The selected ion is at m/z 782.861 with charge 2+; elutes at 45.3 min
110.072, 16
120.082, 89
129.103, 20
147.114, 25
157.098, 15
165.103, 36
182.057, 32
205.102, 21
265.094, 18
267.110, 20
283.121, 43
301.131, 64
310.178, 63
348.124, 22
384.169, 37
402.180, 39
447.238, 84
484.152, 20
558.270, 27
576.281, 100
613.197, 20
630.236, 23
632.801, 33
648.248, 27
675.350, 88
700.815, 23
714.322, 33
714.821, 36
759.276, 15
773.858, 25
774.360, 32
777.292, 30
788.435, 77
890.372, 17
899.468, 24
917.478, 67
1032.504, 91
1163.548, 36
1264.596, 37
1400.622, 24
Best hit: FH[Oxidation]TMDELVEHYK, 99%
Modifications: oxidation on H2
Calculated monoisotopic mass: 1563.7028 Da
From protein: Cytoplasmic protein NCK2 (NCK2, O43639)
Protein's organism: Homo sapiens
Measured neutral mass: 1563.707 Da
Residues the ladder does not order: F1-H2
Labelled peaks: y4 = 576.28, y8 = 1032.50, F immonium = 120.08, y5 = 675.35, y3 = 447.24, y6 = 788.44, y7 = 917.48, b2 = 301.13, y2 = 310.18, b2-H2O = 283.12, b3 = 402.18, b3-H2O = 384.17, y10 = 1264.60, y9 = 1163.55, y10^2+ = 632.80, prec-H2O^2+ 13C = 774.36, b6 = 777.29, b5 = 648.25, y4-H2O = 558.27, y1 = 147.11, prec-H2O^2+ = 773.86, y7-H2O = 899.47, y11-NH3^2+ = 700.82, b5-H2O = 630.24, TMD internal = 348.12, y1-H2O = 129.10, EH internal = 267.11, b7 = 890.37, H immonium = 110.07, b6-H2O = 759.28

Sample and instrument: Species of origin: Homo sapiens. The peptides come from proteins digested with trypsin. Method used for fragmentation: HCD.